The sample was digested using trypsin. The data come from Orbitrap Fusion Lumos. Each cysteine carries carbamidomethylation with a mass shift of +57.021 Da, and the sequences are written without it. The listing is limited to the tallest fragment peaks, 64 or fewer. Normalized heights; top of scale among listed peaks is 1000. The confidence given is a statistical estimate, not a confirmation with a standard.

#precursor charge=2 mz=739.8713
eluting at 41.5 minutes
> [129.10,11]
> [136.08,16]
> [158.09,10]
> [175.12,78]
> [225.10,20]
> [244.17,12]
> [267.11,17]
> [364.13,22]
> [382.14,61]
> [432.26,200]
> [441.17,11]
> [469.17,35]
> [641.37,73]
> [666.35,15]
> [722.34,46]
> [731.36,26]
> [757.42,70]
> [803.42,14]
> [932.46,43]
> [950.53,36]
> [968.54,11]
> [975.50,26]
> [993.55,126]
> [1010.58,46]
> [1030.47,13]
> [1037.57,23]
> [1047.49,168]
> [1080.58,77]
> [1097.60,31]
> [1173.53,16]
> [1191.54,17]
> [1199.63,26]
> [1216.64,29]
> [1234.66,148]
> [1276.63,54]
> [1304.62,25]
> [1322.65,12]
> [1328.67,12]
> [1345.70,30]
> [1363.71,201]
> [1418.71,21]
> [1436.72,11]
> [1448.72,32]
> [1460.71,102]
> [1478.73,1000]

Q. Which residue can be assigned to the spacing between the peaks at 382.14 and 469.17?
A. They sit 87.03 apart, and that matches serine (S) (residue mass 87.03).

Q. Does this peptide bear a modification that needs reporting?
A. Negative.

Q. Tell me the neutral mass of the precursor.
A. Neutral mass = 2 × (m/z − 1.00728) = 1477.728 Da.

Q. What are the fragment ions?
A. 1478.73 prec, 1363.71 y12, 432.26 y4, 1047.49 b9, 1234.66 y11, 993.55 y9-17, 175.12 y1, 1080.58 y10-17, 757.42 y7, 382.14 b3, 1276.63 a12, 1010.58 y9, 932.46 b8, 469.17 b4, 1097.60 y10, 1345.70 y12-18, 731.36 prec-17(2+), 1304.62 b12, 364.13 b3-18, 225.10 int(HS), 267.11 int(EH), 1191.54 b11, 1173.53 b11-18, 1030.47 b9-17, 441.17 a4, 158.09 y1-17

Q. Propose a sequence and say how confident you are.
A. DEHSPRPLDGSLR (very strong, 99%)

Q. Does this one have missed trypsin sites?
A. Missed sites: 0.

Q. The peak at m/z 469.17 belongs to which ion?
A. The identity of the m/z 469.17 peak is b4: the first 4 residues (DEHS), charge 1+.

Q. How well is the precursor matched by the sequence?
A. Calc. m/z 739.8710, error +0.5 ppm.

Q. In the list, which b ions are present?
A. b3, b4, b8, b9, b11 and b12.